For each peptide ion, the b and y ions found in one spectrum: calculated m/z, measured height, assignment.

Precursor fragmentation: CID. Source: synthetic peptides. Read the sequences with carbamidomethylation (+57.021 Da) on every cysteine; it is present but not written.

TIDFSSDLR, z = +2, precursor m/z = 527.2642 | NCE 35
```
{175.119, 10} = y1
{215.139, 333} = b2
{245.635, 1} = y4++
{288.203, 131} = y2
{289.151, 17} = y5++
{330.166, 149} = b3
{362.685, 1} = y6++
{403.230, 31} = y3
{420.198, 12} = y7++
{477.234, 102} = b4
{490.262, 106} = y4
{564.266, 39} = b5
{577.294, 243} = y5
{651.298, 10} = b6
{724.362, 209} = y6
{766.325, 85} = b7
{839.389, 999} = y7
{879.409, 10} = b8
{952.473, 4} = y8
```

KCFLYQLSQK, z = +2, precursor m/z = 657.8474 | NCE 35
```
{275.171, 35} = y2
{289.133, 91} = b2
{302.177, 1} = y5++
{356.678, 6} = b5++
{362.203, 183} = y3
{383.708, 2} = y6++
{420.707, 16} = b6++
{436.201, 30} = b3
{440.250, 36} = y7++
{475.287, 152} = y4
{477.249, 15} = b7++
{513.785, 3} = y8++
{520.765, 15} = b8++
{549.285, 107} = b4
{584.795, 61} = b9++
{593.800, 245} = y9++
{603.346, 216} = y5
{712.349, 131} = b5
{766.409, 495} = y6
{840.407, 104} = b6
{879.493, 338} = y7
{953.491, 190} = b7
{1026.562, 647} = y8
{1040.523, 111} = b8
{1168.582, 136} = b9
{1186.593, 999} = y9
```

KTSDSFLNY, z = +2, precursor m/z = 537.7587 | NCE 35
```
{182.081, 373} = y1
{230.150, 12} = b2
{296.124, 429} = y2
{317.182, 13} = b3
{390.200, 35} = b7++
{409.208, 145} = y3
{432.209, 74} = b4
{447.222, 270} = b8++
{519.241, 129} = b5
{556.277, 64} = y4
{643.309, 36} = y5
{666.309, 244} = b6
{758.336, 11} = y6
{779.393, 782} = b7
{845.368, 28} = y7
{893.436, 999} = b8
{946.415, 7} = y8
```

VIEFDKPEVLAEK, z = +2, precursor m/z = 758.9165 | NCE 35
```
{213.160, 6} = b2
{276.155, 48} = y2
{342.202, 122} = b3
{347.193, 121} = y3
{393.224, 8} = y7++
{415.226, 4} = b7++
{457.271, 35} = y8++
{460.277, 112} = y4
{489.271, 43} = b4
{529.282, 13} = b9++
{559.345, 118} = y5
{585.824, 13} = b10++
{588.319, 333} = y10++
{604.298, 196} = b5
{621.342, 9} = b11++
{652.840, 999} = y11++
{688.388, 6} = y6
{709.382, 240} = y12++
{732.393, 86} = b6
{785.440, 819} = y7
{829.445, 34} = b7
{913.535, 526} = y8
{958.488, 104} = b8
{1028.562, 398} = y9
{1057.556, 108} = b9
{1170.641, 147} = b10
{1175.631, 312} = y10
{1241.678, 154} = b11
{1304.673, 253} = y11
{1370.720, 169} = b12
{1417.757, 5} = y12
```

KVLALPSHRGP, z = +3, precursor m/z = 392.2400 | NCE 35
```
{116.071, 61} = y1
{165.100, 10} = y3++
{171.131, 35} = b3++
{173.092, 34} = y2
{206.650, 18} = b4++
{228.171, 55} = b2
{233.630, 133} = y4++
{263.192, 23} = b5++
{277.146, 70} = y5++
{311.718, 52} = b6++
{325.672, 999} = y6++
{329.193, 125} = y3
{341.255, 87} = b3
{355.234, 102} = b7++
{382.214, 433} = y7++
{412.292, 127} = b4
{417.733, 154} = y8++
{423.763, 28} = b8++
{466.252, 473} = y4
{474.275, 876} = y9++
{501.814, 46} = b9++
{523.809, 878} = y10++
{525.376, 444} = b5
{530.325, 181} = b10++
{553.284, 444} = y5
{622.429, 11} = b6
{650.337, 536} = y6
{709.461, 15} = b7
{763.421, 21} = y7
{834.458, 24} = y8
{846.520, 1} = b8
```

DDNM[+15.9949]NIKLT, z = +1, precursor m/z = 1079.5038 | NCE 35
```
{345.104, 5} = b3
{361.245, 27} = y3
{474.329, 30} = y4
{492.139, 28} = b4
{588.372, 44} = y5
{606.182, 51} = b5
{719.266, 437} = b6
{735.407, 24} = y6
{847.361, 75} = b7
{849.450, 340} = y7
{960.445, 999} = b8
{964.477, 247} = y8
```

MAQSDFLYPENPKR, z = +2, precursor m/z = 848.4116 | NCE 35
```
{303.214, 3} = y2
{331.143, 28} = b3
{400.267, 54} = y3
{418.175, 9} = b4
{452.238, 6} = y7++
{514.310, 69} = y4
{533.202, 44} = b5
{582.314, 13} = y9++
{643.352, 31} = y5
{680.271, 33} = b6
{683.344, 40} = y11++
{740.405, 999} = y6
{747.373, 49} = y12++
{761.356, 5} = b13++
{782.891, 38} = y13++
{793.355, 68} = b7
{903.468, 408} = y7
{956.418, 134} = b8
{1016.552, 147} = y8
{1053.471, 6} = b9
{1163.621, 191} = y9
{1182.514, 14} = b10
{1278.648, 37} = y10
{1296.557, 16} = b11
{1365.680, 58} = y11
{1393.609, 4} = b12
{1493.738, 4} = y12
{1521.704, 14} = b13
```

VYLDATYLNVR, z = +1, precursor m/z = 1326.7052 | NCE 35
```
{388.230, 5} = y3
{491.250, 5} = b4
{501.314, 14} = y4
{562.287, 2} = b5
{663.335, 11} = b6
{664.378, 22} = y5
{765.425, 16} = y6
{826.398, 15} = b7
{836.462, 999} = y7
{939.482, 9} = b8
{951.489, 39} = y8
{1053.525, 12} = b9
{1064.573, 25} = y9
{1152.594, 22} = b10
{1227.637, 6} = y10
```

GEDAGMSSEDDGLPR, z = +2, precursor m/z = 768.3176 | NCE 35
```
{272.172, 336} = y2
{302.098, 48} = b3
{373.135, 44} = b4
{385.256, 39} = y3
{401.190, 5} = y7++
{430.157, 33} = b5
{442.277, 125} = y4
{488.223, 7} = y9++
{553.743, 9} = y10++
{557.304, 94} = y5
{561.197, 212} = b6
{582.253, 21} = y11++
{617.772, 106} = y12++
{648.229, 132} = b7
{672.331, 184} = y6
{675.286, 147} = y13++
{735.261, 66} = b8
{739.807, 9} = y14++
{801.374, 197} = y7
{864.304, 67} = b9
{888.406, 437} = y8
{975.438, 999} = y9
{979.331, 55} = b10
{1094.358, 90} = b11
{1106.478, 181} = y10
{1151.379, 27} = b12
{1163.500, 363} = y11
{1234.537, 60} = y12
{1264.463, 441} = b13
{1349.564, 22} = y13
{1361.516, 21} = b14
```

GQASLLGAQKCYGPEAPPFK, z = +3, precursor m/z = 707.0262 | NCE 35
```
{244.647, 20} = y4++
{257.124, 72} = b3
{280.166, 6} = y5++
{294.181, 15} = y2
{344.156, 9} = b4
{391.234, 29} = y3
{393.213, 328} = y7++
{421.724, 114} = y8++
{457.241, 94} = b5
{488.287, 550} = y4
{503.256, 120} = y9++
{557.787, 100} = b11++
{559.324, 147} = y5
{570.325, 191} = b6
{583.271, 48} = y10++
{627.346, 86} = b7
{639.319, 244} = b12++
{647.318, 75} = y11++
{667.830, 365} = b13++
{688.366, 85} = y6
{698.383, 332} = b8
{711.348, 6} = y12++
{716.356, 11} = b14++
{746.866, 195} = y13++
{775.377, 999} = y14++
{780.877, 84} = b15++
{785.419, 389} = y7
{816.396, 640} = b16++
{826.442, 69} = b9
{831.919, 525} = y15++
{842.441, 531} = y8
{888.461, 161} = y16++
{913.449, 24} = b18++
{931.977, 390} = y17++
{954.537, 110} = b10
{967.496, 731} = y18++
{986.983, 53} = b19++
{1005.504, 135} = y9
{1114.567, 57} = b11
{1165.535, 60} = y10
{1277.631, 52} = b12
{1334.652, 97} = b13
{1631.785, 2} = b16
```

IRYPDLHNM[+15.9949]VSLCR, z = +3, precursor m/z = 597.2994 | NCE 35
```
{168.078, 1} = y2++
{175.119, 5} = y1
{217.132, 3} = b3++
{224.620, 1} = y3++
{268.136, 4} = y4++
{270.192, 16} = b2
{317.671, 1} = y5++
{323.171, 1} = b5++
{335.150, 11} = y2
{379.713, 3} = b6++
{391.188, 3} = y6++
{433.256, 9} = b3
{448.210, 99} = y7++
{448.234, 99} = y3
{448.243, 99} = b7++
{505.264, 61} = b8++
{516.739, 42} = y8++
{530.309, 4} = b4
{535.266, 87} = y4
{573.281, 999} = y9++
{578.782, 124} = b9++
{628.316, 29} = b10++
{634.334, 61} = y5
{645.336, 754} = b5
{671.832, 8} = b11++
{679.321, 13} = y11++
{758.420, 55} = b6
{760.853, 25} = y12++
{781.370, 39} = y6
{808.390, 14} = b13++
{838.903, 4} = y13++
{895.412, 152} = y7
{895.478, 152} = b7
{1009.521, 7} = b8
{1032.471, 6} = y8
{1145.555, 1} = y9
{1156.557, 1} = b9
```

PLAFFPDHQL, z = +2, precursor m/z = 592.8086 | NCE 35
```
{211.144, 276} = b2
{260.160, 38} = y2
{282.181, 405} = b3
{305.153, 2} = y5++
{378.687, 12} = y6++
{397.219, 144} = y3
{429.250, 353} = b4
{452.222, 8} = y7++
{463.232, 63} = b8++
{487.740, 5} = y8++
{512.246, 47} = y4
{527.261, 552} = b9++
{544.282, 20} = y9++
{576.318, 539} = b5
{609.299, 999} = y5
{673.371, 27} = b6
{756.367, 765} = y6
{788.398, 66} = b7
{903.436, 477} = y7
{925.457, 172} = b8
{974.473, 803} = y8
{1053.515, 6} = b9
{1087.557, 69} = y9
```